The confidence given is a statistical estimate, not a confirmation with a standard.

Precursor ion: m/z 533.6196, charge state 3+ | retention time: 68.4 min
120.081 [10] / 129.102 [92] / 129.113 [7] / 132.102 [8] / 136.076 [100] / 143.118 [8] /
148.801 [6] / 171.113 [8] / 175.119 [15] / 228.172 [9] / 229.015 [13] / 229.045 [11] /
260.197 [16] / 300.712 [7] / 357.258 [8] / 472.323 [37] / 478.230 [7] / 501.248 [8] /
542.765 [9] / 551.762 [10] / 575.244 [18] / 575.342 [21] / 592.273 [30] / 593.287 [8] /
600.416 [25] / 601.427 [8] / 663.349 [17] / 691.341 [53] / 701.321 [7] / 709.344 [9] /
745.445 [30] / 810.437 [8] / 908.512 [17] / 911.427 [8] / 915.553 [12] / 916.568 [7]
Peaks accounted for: y1 +I (132.102) | y2 +K (260.197) | y5 +ESV (575.342) | y7 +GI (745.445) | y8 +Y (908.512) | b4 (478.230) | b5 +N (592.273) | b6 +V (691.341) | b8 +YG (911.427) | b5-NH3 (575.244) | a6 (663.349) | internal GI-CO (143.118) | internal GI (171.113) | internal VK (228.172) | Y immonium (136.076)
Matches:
#1 KEGYNVYGIESVKI, high
Mods: none
Elemental formula: C73H115N17O23
Calculated mass: 1597.8352 Da
Share of listed intensity explained: 53%
Bond coverage: 8 of 13
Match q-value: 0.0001
Protein: Glutamate receptor 2 (GRIA2, P42262)
Location: 870-883
Protein's organism: Homo sapiens
Stretches of unproven order: K1-Y4, E10-V12

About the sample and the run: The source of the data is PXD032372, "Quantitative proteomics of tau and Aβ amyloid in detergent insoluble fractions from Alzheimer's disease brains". Organism: Homo sapiens. Experimental condition: material: frontal cortex; clinical group: Alzheimer's disease. Proteolysis: Lys-N. Tandem mass spectra were obtained on Orbitrap Eclipse by means of HCD fragmentation.